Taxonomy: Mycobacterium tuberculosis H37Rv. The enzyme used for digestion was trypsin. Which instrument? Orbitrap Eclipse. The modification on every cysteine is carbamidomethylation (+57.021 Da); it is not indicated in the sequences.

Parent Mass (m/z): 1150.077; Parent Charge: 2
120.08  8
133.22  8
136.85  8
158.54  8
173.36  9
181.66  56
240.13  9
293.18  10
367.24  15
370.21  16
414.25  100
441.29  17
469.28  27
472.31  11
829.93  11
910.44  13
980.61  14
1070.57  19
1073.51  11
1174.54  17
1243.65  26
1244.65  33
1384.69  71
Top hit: AGAVGLVM(ox)AEPLTYFFSDPAAR (probable)
Modifications: oxidation on M8; Monoisotopic mass: 2298.1355 Da; Intensity explained: 51%; Cleavages seen: 6 of 21; From protein: HTH-type transcriptional regulator Rv3575c (Rv3575c, P96857); Position in protein: 67-88; Measured neutral mass: 2298.139 Da
Matched peaks: 120.08 F immonium; 414.25 y4; 441.29 a6; 469.28 b6; 910.44 y8; 1073.51 y9; 1174.54 y10; 1384.69 y12